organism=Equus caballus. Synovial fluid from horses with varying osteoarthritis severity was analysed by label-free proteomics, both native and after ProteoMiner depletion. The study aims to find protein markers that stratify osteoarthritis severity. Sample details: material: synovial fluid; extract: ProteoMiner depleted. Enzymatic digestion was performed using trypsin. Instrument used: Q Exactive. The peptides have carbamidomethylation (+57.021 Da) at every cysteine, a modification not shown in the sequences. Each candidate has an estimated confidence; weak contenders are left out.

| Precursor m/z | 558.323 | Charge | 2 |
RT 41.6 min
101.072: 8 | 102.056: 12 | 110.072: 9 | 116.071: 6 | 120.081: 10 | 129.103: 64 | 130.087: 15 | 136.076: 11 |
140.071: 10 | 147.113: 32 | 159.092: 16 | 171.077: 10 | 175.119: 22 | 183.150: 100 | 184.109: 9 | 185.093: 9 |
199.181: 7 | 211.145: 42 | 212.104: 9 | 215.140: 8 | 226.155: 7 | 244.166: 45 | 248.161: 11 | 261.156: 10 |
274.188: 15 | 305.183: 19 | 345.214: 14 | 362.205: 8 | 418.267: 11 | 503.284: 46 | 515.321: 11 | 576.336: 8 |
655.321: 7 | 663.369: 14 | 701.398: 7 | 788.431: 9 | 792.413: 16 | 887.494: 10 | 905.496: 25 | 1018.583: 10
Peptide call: PLLESGTLGTK
Estimated probability: 0.99
Formula: C49H86N12O17
Backbone bonds with an ion: 9 of 10
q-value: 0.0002
Order not fixed by the main ion series: G6-T7
Ions assigned:
mz,ion
102.056,imm E
129.103,y1-18
130.087,y1-17
147.113,y1
183.150,a2
211.145,b2
215.140,TL internal
248.161,y2
305.183,y3
418.267,y4
576.336,y6
663.369,y7
792.413,y8
887.494,y9-18
905.496,y9
1018.583,y10